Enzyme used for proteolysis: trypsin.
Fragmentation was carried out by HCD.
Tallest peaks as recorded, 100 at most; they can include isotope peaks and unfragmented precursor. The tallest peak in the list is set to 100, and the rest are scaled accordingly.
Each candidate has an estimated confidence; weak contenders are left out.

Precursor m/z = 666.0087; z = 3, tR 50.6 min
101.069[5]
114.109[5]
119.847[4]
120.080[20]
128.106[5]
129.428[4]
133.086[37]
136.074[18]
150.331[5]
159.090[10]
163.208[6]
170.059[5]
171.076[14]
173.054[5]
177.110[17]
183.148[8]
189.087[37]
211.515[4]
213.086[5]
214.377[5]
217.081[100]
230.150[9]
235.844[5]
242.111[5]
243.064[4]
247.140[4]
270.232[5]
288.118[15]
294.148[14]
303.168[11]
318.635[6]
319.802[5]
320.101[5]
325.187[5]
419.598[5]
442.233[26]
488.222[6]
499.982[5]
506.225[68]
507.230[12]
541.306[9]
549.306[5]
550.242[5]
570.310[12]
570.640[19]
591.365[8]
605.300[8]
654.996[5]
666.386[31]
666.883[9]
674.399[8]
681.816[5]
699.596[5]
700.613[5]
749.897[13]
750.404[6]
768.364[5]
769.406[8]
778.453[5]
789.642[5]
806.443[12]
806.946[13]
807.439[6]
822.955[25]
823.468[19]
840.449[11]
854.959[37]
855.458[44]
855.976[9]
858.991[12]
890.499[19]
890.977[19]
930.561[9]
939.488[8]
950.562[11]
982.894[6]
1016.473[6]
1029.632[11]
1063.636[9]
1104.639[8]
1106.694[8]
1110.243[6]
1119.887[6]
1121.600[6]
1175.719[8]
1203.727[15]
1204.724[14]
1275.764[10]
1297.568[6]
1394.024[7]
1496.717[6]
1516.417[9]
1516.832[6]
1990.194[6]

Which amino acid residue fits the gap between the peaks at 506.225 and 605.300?
gap=99.075; residue=valine (V); residue mass=99.068

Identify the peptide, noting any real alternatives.
  TDAPLNIRSIFYVPDM(ox)K (confidence 99%)

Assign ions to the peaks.
Imm-F 120.08
Imm-Y 136.07
a2 189.09
b2 217.08
y2-64 230.15
b3 288.12
y2 294.15
internal PLN 325.19
y4-64 442.23
y4-18 488.22
y4 506.23
y4+i 507.23
b10^2 541.31
y14^3 570.31
y14^3+i 570.64
y5 605.30
y12^2 749.90
y12^2+i 750.40
y6 768.36
y13^2 806.44
y13^2+i 806.95
y14-64^2 822.96
y14^2 854.96
y14^2+i 855.46
y16-17^2 939.49